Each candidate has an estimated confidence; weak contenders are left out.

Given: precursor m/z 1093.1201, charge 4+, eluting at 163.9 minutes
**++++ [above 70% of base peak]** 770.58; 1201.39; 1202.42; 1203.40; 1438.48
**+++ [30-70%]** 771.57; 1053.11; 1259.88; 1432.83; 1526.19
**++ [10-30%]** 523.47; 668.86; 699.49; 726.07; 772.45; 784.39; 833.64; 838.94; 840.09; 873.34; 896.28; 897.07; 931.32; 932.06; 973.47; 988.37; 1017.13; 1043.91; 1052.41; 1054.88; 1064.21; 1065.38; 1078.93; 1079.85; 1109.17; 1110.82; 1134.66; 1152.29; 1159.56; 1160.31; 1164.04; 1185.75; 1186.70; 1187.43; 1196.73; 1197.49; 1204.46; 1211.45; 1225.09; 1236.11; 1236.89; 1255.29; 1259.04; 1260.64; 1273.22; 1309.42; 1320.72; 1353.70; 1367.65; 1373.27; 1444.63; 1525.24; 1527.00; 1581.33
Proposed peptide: (+229.16)-LSVVAAPPVGSIGEC(+57.02)SVISTIQLADQVLPHLLEVDRK(+229.16)
Match probability: 0.90
PTMs: a TMT 6/10/11-plex tag on the N-terminus, carbamidomethylation on C15 and a TMT 6/10/11-plex tag on K37; Molecular formula: C189[13C]8H332N48[15N]2O58S; Theoretical neutral mass: 4368.4496 Da; Precursor error: +0.4 ppm; Intensity explained: 17%; Bond coverage: 6 of 36; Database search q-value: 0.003; Protein: NHL repeat-containing protein 3 (NHLRC3, Q5JS37); Position in protein: 282-318; Protein's organism: Homo sapiens; Observed mass: 4368.451 Da; Residues the ladder does not order: L1-A5, P7-I12, G13-V17, I18-S19, T20-I21, Q22-K37
Annotated peaks:
b6	770.58
b6 isotope	771.57
y15++ or y6	988.37
y25++	1525.24
y16++	1052.41
b5	699.49
y18++	1159.56
y20+++	840.09
b12	1320.72

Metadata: Derived from Homo sapiens. Cleaved with trypsin. The spectra come from Orbitrap Fusion Lumos, and fragmentation was by CID. Fragments were measured at unit resolution, so match them within 0.5 m/z.